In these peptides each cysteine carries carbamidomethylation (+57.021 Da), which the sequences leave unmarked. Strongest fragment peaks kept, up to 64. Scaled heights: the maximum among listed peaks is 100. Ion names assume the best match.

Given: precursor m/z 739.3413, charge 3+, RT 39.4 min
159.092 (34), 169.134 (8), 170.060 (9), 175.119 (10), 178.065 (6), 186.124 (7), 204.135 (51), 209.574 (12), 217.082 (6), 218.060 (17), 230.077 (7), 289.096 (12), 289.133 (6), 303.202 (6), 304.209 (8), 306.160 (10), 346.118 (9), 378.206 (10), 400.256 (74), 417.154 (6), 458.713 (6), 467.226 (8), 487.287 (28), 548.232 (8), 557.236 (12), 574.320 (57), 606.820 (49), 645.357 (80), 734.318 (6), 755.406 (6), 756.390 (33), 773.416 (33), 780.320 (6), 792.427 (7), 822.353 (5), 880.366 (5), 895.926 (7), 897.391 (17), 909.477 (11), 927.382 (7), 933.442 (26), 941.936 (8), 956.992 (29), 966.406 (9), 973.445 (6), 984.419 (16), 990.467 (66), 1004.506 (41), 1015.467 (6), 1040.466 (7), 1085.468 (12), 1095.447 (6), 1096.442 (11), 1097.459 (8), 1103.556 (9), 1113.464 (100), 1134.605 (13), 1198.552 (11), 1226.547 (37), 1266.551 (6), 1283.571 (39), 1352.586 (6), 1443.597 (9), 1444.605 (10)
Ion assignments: 204.135 y(2) +GK | 303.202 y(3) +V | 400.256 y(4) +P | 487.287 y(5) +S | 574.320 y(6) +S | 645.357 y(7) +A | 773.416 y(8) +Q | 933.442 y(9) +C | 467.226 y(9)++ | 990.467 y(10) +G | 1103.556 y(11) +L | 941.936 y(17)++ | 1015.467 y(18)++ +F | 897.391 b(6) | 984.419 b(7) +S | 1113.464 b(8) +E | 557.236 b(8)++ | 1226.547 b(9) +L | 1283.571 b(10) +G | 1443.597 b(11) +C | 186.124 y(2)-H2O | 755.406 y(8)-H2O | 756.390 y(8)-NH3 | 378.206 y(8)-H2O++ | 458.713 y(9)-NH3++ | 973.445 y(10)-NH3 | 880.366 b(6)-NH3 | 966.406 b(7)-H2O | 1095.447 b(8)-H2O | 1096.442 b(8)-NH3 | 548.232 b(8)-H2O++ | 1266.551 b(10)-NH3 | 306.160 a(2) | 1085.468 a(8) | 1198.552 a(9) | 217.082 internal SE | 218.060 internal GC | 289.096 internal CQ | 346.118 internal GCQ | 417.154 internal GCQA | 159.092 W immonium | 1444.605 b(11) isotope
Candidate: WFDREYSELGCQASSPVGK 99%
Modified residues: only the fixed ones; Formula: C97H142N26O32S; Monoisotopic mass: 2215.0004 Da; Precursor error: +0.7 ppm; Bonds covered: 14 of 18; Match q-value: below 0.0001; Organism: Cupriavidus necator; Observed mass: 2215.002 Da; Stretches of unproven order: D3-Y6, G18-K19

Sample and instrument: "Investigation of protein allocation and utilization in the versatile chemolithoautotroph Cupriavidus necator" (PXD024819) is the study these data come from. Biological source: Cupriavidus necator H16. Conditions of this sample: strain: H16 (DSM 428); genome: GCA_000009285.2; material: whole cells; setting: chemostat steady state; medium: minimal medium, ammonium limitation (fructose carbon source); dilution rate: 0.25 per hour. Digestion: trypsin. Instrument = Q Exactive HF; fragmentation = HCD.